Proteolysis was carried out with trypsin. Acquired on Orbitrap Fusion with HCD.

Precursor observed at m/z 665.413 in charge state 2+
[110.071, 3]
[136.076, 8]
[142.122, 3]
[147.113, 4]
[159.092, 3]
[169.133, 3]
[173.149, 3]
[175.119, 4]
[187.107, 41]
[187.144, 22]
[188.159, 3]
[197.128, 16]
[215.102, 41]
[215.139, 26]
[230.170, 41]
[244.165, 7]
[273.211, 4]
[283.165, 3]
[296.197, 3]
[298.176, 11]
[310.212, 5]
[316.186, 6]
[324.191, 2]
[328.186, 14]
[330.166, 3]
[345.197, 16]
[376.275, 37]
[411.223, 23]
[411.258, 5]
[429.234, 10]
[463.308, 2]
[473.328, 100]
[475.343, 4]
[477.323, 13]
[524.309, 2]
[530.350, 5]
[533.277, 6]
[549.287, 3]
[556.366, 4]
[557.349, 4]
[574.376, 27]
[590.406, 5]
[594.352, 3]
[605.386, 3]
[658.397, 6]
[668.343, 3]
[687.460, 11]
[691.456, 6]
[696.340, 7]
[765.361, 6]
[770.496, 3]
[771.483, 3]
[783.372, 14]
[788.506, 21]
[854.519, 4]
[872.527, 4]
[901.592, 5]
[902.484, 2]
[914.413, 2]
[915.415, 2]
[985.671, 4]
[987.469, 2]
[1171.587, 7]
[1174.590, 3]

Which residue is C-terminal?
That is lysine (K).

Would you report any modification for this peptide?
Yes. Modification entry: a TMT 6/10/11-plex tag on K10.

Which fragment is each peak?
[(376.275, "y1"), (473.328, "y2"), (574.376, "y3"), (687.460, "y4"), (788.506, "y5"), (901.592, "y6"), (215.102, "b2"), (328.186, "b3"), (429.234, "b4"), (556.366, "y3-H2O"), (557.349, "y3-NH3"), (770.496, "y5-H2O"), (771.483, "y5-NH3"), (411.223, "b4-H2O"), (524.309, "b5-H2O"), (187.107, "a2"), (187.144, "int(LT-CO)"), (197.128, "int(LT-H2O)"), (215.139, "int(LT)"), (298.176, "int(TIT-H2O)"), (316.186, "int(TIT)"), (230.170, "cleaved tag")]

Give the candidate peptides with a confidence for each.
* DVLTITLTPK(tmt) (confident)

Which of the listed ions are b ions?
b2, b3 and b4.

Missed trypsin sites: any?
No, none.

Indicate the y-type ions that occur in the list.
y1, y2, y3, y4, y5 and y6.

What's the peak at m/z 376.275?
The peak at m/z 376.275 is y1: the last residue (K), charge 1+.